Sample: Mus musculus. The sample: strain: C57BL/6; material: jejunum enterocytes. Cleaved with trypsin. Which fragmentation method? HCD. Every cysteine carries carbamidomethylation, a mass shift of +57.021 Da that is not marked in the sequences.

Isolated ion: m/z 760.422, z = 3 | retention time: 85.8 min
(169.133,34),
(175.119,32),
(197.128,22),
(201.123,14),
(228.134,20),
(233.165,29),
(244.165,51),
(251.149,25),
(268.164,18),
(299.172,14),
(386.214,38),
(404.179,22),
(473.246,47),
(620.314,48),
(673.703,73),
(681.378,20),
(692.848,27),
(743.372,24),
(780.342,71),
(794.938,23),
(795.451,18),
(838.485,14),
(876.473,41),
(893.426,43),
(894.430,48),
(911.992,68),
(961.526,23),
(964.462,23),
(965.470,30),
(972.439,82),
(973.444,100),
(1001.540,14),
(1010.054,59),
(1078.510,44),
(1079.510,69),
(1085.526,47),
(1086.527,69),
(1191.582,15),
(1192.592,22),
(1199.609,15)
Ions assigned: 175.119 is y1, 681.378 is y11(2+), 794.938 is y13(2+), 876.473 is y14(2+), 911.992 is y15(2+), 961.526 is y16(2+), 1010.054 is y17(2+), 673.703 is y17(3+), 1001.540 is y17-NH3(2+), 233.165 is a2, 268.164 is internal PVA
Putative peptide: LFPVAYNLIKPFLSEDTRR
Confidence in the match: very likely
Modified residues: none | Formula: C107H167N27O28 | Theoretical neutral mass: 2278.2474 Da | Share of listed intensity explained: 27% | Bond coverage: 7 of 18 | Protein match: SEC14-like protein 2 (Sec14l2, Q99J08) | Position in protein: 197-215 | Protein's organism: Mus musculus | Neutral mass: 2278.244 Da | Order taken from the database: L1-F2, N7-L8, I9-R18
Looks chimeric with: HLYTLDGGDIINALCFSPNR (3+), giving 251.149 is b2, 386.214 is y3, 473.246 is y4, 620.314 is y5, 743.372 is b6, 780.342 is y6, 893.426 is y7, 964.462 is y8, 972.439 is b9, 1078.510 is y9, 1085.526 is b10